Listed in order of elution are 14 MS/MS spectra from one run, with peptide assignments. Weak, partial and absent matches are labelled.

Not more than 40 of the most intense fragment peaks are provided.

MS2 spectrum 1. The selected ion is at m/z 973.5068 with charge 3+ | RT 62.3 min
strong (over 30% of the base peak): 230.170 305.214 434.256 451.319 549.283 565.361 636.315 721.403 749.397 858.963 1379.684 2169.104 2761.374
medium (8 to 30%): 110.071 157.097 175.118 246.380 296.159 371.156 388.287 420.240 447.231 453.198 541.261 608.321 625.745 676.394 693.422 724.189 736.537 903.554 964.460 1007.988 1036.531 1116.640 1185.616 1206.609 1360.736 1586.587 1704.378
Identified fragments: b2 = 549.283; b3 = 636.315; b4 = 749.397; y17 = 2169.104; a4 = 721.403; intact tag = 305.214; y1 = 451.319; y2 = 565.361; y13++ = 858.963; b1 = 434.256; y16++ = 1036.531; a3 = 608.321; y3 = 693.422; internal EPSG = 371.156; y5 = 903.554; y10 = 1360.736; b15++ = 964.460; y3-NH3 = 676.394; internal PPEE = 453.198
Call: (tmtpro)-EDSLPPEEAREPSGESPIQNK(tmtpro) with an M+1 precursor, confident
Formula: C112[13C]14H203N29[15N]4O45; Cleavages seen: 12 of 20; Observed mass: 2917.499 Da (M+1 peak); Stretches of unproven order: P6-E8, A9-E11, P12-E15, P17-I18

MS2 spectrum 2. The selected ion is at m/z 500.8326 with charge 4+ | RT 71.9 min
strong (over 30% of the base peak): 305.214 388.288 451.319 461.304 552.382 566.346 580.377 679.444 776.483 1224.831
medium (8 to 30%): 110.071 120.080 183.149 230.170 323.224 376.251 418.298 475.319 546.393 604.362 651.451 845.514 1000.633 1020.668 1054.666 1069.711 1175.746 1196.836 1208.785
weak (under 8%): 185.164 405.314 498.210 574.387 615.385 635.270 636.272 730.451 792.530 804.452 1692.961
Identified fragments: intact tag = 305.214; b2 = 580.377; b3 = 679.444; y4 = 776.483; y1 = 451.319; y2 = 566.346; a2 = 552.382; b5 = 1224.831; imm F = 120.080; y5 = 1208.785; a3 = 651.451; internal IK(tmtpro) = 546.393; a5 = 1196.836; a1 = 405.314; b4 = 792.530
Call: K(tmtpro)FVIK(tmtpro)PIDK(tmtpro), leaning or (tmtpro)-KFVIK(tmtpro)PIDK(tmtpro), doubtful
Observed mass: 1999.301 Da

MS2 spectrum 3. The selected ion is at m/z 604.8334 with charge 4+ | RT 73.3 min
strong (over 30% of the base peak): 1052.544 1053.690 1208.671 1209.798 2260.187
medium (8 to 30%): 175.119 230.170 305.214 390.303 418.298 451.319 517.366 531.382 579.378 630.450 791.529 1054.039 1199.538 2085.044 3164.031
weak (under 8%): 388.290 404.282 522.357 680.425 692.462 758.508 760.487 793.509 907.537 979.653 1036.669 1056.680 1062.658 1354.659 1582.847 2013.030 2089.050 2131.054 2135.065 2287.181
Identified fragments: intact tag = 305.214; y1 = 175.119; y16 = 2013.030; y7 = 1062.658; b1 = 404.282; b10 = 1354.659; y12 = 1582.847
Call: (tmtpro)-VMLGETNPADSK(tmtpro)PGTIR with a sodium ion in place of a proton (+21.982 Da); the site is not settled, doubtful
Observed mass: 2415.304 Da

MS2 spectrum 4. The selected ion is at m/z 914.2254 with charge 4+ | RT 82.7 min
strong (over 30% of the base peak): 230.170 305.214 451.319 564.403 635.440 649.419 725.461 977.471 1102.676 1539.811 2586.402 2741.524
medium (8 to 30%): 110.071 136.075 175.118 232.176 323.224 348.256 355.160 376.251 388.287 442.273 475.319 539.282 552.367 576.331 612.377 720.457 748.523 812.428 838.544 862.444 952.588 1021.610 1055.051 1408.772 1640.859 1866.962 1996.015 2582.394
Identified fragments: y1 = 451.319; y3 = 649.419; b4 = 725.461; intact tag = 305.214; b3 = 612.377; imm Y = 136.075; y4 = 720.457; b6 = 952.588; b1 = 442.273; imm H = 110.071; y2 = 552.367; b7-H2O = 1021.610; b5 = 838.544
Call: (tmtpro)-HGIILNSEIATN(deam)GETSDTVNDVGYQAPTK(tmtpro), leaning or (tmtpro)-HGIILNSEIATNGETSDTVN(deam)DVGYQAPTK(tmtpro), doubtful
Observed mass: 3652.872 Da

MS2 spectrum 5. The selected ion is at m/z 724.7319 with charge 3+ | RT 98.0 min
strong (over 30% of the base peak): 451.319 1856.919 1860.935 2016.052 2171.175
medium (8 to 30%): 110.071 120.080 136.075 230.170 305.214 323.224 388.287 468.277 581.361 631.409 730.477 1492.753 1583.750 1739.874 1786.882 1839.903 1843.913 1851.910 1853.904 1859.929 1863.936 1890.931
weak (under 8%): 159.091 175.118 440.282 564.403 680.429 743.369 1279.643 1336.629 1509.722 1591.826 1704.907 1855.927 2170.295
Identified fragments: y1 = 451.319; intact tag = 305.214; b1 = 468.277; imm Y = 136.075; y10 = 1492.753; b2 = 581.361; y8 = 1279.643; y12 = 1704.907; a1 = 440.282; y11 = 1591.826; b3 = 680.429
Call: (tmtpro)-YIVNVYQISEEGK(tmtpro) and a sodium ion in place of a proton (+21.982 Da), position not fixed by the fragments, tentative
Observed mass: 2171.174 Da

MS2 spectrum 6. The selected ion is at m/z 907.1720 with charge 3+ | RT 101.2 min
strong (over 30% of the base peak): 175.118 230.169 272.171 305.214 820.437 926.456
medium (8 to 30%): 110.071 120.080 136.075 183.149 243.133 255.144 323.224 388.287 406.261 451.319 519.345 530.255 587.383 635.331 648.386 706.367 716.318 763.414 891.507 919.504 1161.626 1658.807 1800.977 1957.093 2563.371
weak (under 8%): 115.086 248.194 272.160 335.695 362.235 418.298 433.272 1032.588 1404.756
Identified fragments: y2 = 272.171; y8 = 926.456; b5 = 820.437; intact tag = 305.214; y1 = 175.118; b4 = 763.414; b6 = 919.504; b1 = 406.261; y6 = 716.318; b8 = 1161.626; y2-NH3 = 255.144; b2 = 519.345; a6 = 891.507; y4 = 530.255; internal LE = 243.133; y15 = 1957.093; b3 = 648.386; b7 = 1032.588
Call: (tmtpro)-TLEN(deam)GVLELSK(tmtpro)PLGEEEPR, confident
Formula: C107[13C]14H201N25[15N]4O40; Cleavages seen: 13 of 18; Observed mass: 2718.494 Da; Stretches of unproven order: L9-K11, P12-L13, G14-E15

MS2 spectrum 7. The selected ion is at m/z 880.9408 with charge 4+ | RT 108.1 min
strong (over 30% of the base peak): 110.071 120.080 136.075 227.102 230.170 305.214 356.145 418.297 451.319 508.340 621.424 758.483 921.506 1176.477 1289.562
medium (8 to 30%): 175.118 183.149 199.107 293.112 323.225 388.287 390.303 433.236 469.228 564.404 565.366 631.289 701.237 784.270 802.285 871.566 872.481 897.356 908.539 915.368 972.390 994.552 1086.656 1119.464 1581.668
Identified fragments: y2 = 508.340; imm Y = 136.075; y1 = 451.319; b11 = 1176.477; y3 = 621.424; y4 = 758.483; internal PEE = 356.145; internal PE = 227.102; intact tag = 305.214; b12 = 1289.562; imm H = 110.071; imm F = 120.080; internal YE = 293.112; b7 = 802.285; internal PE-CO = 199.107; b8-H2O = 897.356; b9 = 972.390; b6 = 701.237; y7 = 1086.656; internal PEEL = 469.228; b8 = 915.368; b7-H2O = 784.270; y13++ = 872.481; b10 = 1119.464; y5 = 871.566; b14 = 1581.668
Call: MGEDMHTIGFGIYEVPEELTGQTNIHLGK(tmtpro), confident
Formula: C149[13C]7H243N37[15N]2O49S2; Cleavages seen: 15 of 28; Observed mass: 3519.734 Da; Stretches of unproven order: M1-H6, Y13-E14, V15-P16, E17-Q22, T23-N24

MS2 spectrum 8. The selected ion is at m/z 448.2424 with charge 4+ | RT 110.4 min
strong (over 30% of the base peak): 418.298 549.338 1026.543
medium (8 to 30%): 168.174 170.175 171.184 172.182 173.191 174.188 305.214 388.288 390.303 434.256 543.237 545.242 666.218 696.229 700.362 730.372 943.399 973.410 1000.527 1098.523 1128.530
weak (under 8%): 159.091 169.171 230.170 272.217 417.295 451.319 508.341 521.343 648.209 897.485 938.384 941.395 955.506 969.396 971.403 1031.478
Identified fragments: b1 = 418.298; b2 = 549.338; intact tag = 305.214; a1 = 390.303; b6 = 1098.523; y7 = 1128.530; y1 = 451.319; a2 = 521.343; imm W = 159.091; y6 = 1031.478; y2 = 508.341
Call: (tmtpro)-IMLPWDPSGK(tmtpro), carrying a calcium ion in place of two protons (+37.947 Da) at an undetermined site, fairly confident
Observed mass: 1788.940 Da

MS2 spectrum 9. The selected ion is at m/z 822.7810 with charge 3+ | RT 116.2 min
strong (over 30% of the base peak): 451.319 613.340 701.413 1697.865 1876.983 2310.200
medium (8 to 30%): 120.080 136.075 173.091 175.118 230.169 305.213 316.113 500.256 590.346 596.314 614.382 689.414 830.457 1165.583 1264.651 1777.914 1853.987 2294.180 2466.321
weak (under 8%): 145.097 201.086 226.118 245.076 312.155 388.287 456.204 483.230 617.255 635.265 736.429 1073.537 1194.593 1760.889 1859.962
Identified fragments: nothing assigned
Call: unidentified
Observed mass: 2465.321 Da

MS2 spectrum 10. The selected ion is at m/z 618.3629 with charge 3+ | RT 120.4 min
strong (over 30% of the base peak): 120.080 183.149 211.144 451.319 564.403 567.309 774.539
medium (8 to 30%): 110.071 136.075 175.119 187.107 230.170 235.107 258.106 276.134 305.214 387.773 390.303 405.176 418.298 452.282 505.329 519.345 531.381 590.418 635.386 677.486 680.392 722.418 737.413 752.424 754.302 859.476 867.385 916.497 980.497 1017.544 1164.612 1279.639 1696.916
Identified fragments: y1 = 451.319; y2 = 564.403; y4 = 774.539; internal IP-CO = 183.149; imm F = 120.080; internal IP = 211.144; y3 = 677.486; b2 = 276.134; intact tag = 305.214; b3 = 405.176; b6 = 754.302; internal QE = 258.106; y4++ = 387.773; b7 = 867.385; internal FS = 235.107
Call: FQEFSDIVIPLIK(tmtpro), confident
Formula: C83[13C]7H142N16[15N]2O23; Cleavages seen: 8 of 12; Observed mass: 1852.067 Da; Stretches of unproven order: F1-Q2, F4-D6, V8-I9

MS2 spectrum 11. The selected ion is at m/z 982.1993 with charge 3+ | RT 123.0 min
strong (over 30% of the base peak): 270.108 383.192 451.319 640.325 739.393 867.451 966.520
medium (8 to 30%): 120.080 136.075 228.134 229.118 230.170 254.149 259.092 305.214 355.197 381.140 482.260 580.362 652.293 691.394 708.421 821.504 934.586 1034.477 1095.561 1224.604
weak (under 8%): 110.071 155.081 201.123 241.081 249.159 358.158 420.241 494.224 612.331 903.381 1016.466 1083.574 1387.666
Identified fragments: internal PGD = 270.108; y1 = 451.319; internal PGVE = 383.192; y2 = 580.362; y3 = 708.421; y4 = 821.504; b10 = 1034.477; y3-NH3 = 691.394; internal PGDIV = 482.260; imm F = 120.080; intact tag = 305.214; internal PGV = 254.149; y5 = 934.586; b10-H2O = 1016.466
Call: ITFTGEADQAPGVEPGDIVLLLQEK(tmtpro), fairly confident
Formula: C126[13C]7H215N29[15N]2O43; Cleavages seen: 6 of 24; Observed mass: 2943.576 Da; Stretches of unproven order: I1-A10, P11-L20

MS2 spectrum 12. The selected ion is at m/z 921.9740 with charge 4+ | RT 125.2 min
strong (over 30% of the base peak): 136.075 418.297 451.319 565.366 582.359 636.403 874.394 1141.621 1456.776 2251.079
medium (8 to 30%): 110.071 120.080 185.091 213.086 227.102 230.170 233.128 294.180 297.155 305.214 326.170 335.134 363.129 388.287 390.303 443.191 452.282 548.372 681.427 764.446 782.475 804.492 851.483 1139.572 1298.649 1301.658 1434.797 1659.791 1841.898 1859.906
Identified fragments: b3 = 636.403; b2 = 565.366; y2 = 582.359; y1 = 451.319; b17 = 2251.079; imm Y = 136.075; b1 = 418.297; y7 = 1141.621; y3 = 681.427; intact tag = 305.214; internal DP = 213.086; b14-H2O = 1841.898; b5 = 804.492; y4 = 782.475; b14 = 1859.906; internal DP-CO = 185.091; imm F = 120.080; y10 = 1434.797; b12 = 1659.791; a1 = 390.303; internal PPV = 294.180; internal PAQ = 297.155
Call: (tmtpro)-LFAPAQSQDDPYLSIYDPPVPDFTVMK(tmtpro) with a sodium ion in place of a proton (+21.982 Da) (unlocalised), tentative
Observed mass: 3683.867 Da

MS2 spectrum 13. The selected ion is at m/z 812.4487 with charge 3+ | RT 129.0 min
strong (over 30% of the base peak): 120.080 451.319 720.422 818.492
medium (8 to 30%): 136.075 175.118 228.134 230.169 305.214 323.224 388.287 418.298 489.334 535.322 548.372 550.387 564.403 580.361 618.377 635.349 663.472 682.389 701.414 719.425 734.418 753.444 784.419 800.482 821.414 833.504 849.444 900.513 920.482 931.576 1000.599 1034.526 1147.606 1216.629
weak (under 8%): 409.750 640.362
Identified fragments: y1 = 451.319; b5 = 818.492; y4-CH4SO = 720.422; b5-H2O = 800.482; imm Y = 136.075; intact tag = 305.214; b4 = 719.425; b1 = 418.298; b4-H2O = 701.414; b6 = 931.576; y2 = 580.361; b7-H2O = 1000.599; y4 = 784.419; y5-CH4SO = 833.504; b2 = 489.334; b3 = 618.377
Call: (tmtpro)-LAETVLSELN(deam)YLGM(ox)EK(tmtpro), tentative or (tmtpro)-LAETVLSELNYLGM(ox)EK(tmtpro) with an M+1 precursor, doubtful
Observed mass: 2434.324 Da

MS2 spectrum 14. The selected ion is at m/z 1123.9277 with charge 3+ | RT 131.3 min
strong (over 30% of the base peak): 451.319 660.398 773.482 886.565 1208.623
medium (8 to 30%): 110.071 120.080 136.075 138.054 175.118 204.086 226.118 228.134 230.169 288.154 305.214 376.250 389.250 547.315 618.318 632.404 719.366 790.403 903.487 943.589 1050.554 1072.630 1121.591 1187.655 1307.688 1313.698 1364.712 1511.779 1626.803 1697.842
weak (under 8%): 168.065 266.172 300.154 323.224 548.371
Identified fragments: b5 = 773.482; b4 = 660.398; b6 = 886.565; y12 = 1208.623; imm F = 120.080; b3 = 547.315; y14 = 1364.712; y7 = 719.366; y15 = 1511.779; y8 = 790.403; y10 = 1050.554; intact tag = 305.214; y1 = 175.118; y11 = 1121.591; y3 = 389.250; y9 = 903.487; y17 = 1697.842; y16 = 1626.803; b11-H2O = 1313.698; b7 = 943.589; b8 = 1072.630; b1 = 376.250; y6 = 618.318; b9 = 1187.655; a4 = 632.404; y13 = 1307.688; internal NI = 228.134; internal LGE = 300.154
Call: (tmtpro)-AGNILLGEDGSVQIADFGVSAFLATGGDITR with an M+1 precursor, confident
Formula: C142[13C]7H239N37[15N]2O49; Cleavages seen: 22 of 30; Observed mass: 3368.761 Da (M+1 peak); Stretches of unproven order: G2-N3, G10-I14, G26-D28, I29-T30

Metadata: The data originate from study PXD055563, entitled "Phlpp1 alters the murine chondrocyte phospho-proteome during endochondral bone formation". Sample from Mus musculus. Conditions of this sample: material: chondrocytes; extract: total protein (unenriched); fraction: 10. The peptides result from digestion with trypsin. Instrument used: Orbitrap Fusion Lumos.